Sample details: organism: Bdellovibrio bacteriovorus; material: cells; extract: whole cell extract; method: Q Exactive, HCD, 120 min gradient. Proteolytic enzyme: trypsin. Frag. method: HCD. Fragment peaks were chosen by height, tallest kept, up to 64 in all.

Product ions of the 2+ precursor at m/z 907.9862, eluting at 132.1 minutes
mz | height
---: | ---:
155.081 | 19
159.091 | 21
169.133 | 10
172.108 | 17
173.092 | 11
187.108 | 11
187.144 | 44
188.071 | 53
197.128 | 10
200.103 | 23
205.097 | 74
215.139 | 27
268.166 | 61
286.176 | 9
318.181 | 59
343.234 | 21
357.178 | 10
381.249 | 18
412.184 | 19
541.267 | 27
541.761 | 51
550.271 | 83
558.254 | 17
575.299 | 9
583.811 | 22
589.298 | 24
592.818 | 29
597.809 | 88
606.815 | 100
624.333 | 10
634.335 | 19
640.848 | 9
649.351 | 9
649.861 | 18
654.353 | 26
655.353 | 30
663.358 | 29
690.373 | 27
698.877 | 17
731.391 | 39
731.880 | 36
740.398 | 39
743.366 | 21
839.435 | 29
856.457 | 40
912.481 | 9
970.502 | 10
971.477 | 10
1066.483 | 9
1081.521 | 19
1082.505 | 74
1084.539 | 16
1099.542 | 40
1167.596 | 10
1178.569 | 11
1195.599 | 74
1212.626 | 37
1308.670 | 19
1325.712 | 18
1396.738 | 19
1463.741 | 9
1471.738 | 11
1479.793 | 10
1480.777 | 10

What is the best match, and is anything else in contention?
QATEQK(+57.02)LGGELLATLW - 0.90

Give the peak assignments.
155.081 internal AT-H2O, 159.091 Imm-W, 172.108 a(2), 173.092 internal AT, 187.144 internal TL-CO, 197.128 internal TL-H2O, 200.103 b(2), 205.097 y(1), 215.139 internal TL, 268.166 internal LAT-H2O, 286.176 internal LAT, 318.181 y(2), 357.178 internal LGGE, 412.184 b(4)-H2O, 541.267 b(10)-H2O++, 541.761 b(10)-NH3++, 550.271 b(10)++, 558.254 b(5), 597.809 b(11)-H2O++, 606.815 b(11)++, 654.353 b(12)-H2O++, 663.358 b(12)++, 690.373 b(13)-NH3++, 698.877 b(13)++, 740.398 b(14)-H2O++, 743.366 b(6), 839.435 b(7)-NH3, 856.457 b(7), 970.502 b(9), 1081.521 b(10)-H2O, 1082.505 b(10)-NH3, 1099.542 b(10), 1195.599 b(11)-NH3, 1212.626 b(11), 1308.670 b(12)-NH3, 1325.712 b(12), 1396.738 b(13), 1479.793 b(14)-H2O, 1480.777 b(14)-NH3